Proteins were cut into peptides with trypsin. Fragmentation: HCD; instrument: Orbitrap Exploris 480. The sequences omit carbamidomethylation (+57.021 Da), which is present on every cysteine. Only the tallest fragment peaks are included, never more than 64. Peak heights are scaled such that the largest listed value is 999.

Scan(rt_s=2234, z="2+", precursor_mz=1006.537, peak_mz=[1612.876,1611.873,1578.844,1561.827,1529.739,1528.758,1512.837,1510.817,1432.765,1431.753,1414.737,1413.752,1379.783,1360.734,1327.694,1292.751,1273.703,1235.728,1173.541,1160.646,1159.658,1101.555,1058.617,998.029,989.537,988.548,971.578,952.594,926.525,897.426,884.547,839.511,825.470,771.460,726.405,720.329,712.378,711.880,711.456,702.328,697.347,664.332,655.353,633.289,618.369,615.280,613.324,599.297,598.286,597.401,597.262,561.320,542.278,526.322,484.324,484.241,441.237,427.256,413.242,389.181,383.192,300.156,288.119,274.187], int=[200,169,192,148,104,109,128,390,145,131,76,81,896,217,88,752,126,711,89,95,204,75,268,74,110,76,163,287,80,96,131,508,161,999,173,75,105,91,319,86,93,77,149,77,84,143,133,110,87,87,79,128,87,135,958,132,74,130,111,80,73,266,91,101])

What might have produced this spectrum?
LGETTMSGPWLQNLPIVR
Estimated probability: 99%
Other contenders: none found

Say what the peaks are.
| m/z | ion |
|---|---|
| 274.19 | y2 |
| 484.32 | y4 |
| 597.40 | y5 |
| 711.46 | y6 |
| 839.51 | y7 |
| 952.59 | y8 |
| 1235.73 | y10 |
| 618.37 | y10++ |
| 1292.75 | y11 |
| 1379.78 | y12 |
| 1510.82 | y13 |
| 1611.87 | y14 |
| 300.16 | b3 |
| 633.29 | b6 |
| 720.33 | b7 |
| 1528.76 | b14 |
| 561.32 | y9-NH3++ |
| 383.19 | b4-H2O |
| 484.24 | b5-H2O |
| 615.28 | b6-H2O |
| 998.03 | prec-NH3++ |
| 288.12 | internal-GET |
| 1612.88 | y14 isotope |
Further peaks fit a co-eluting peptide: IIAEVEAVTGDQTIFASNTSSIPITELAK, charge 3, m/z 1006.87; its peaks: b4 427.26, b5 526.32, b7 726.41, y7 771.46, b8 825.47, y8 884.55, b9 926.53, y9 971.58, y10 1058.62, y11 1159.66, y12 1273.70, y13 1360.73, y15 1578.84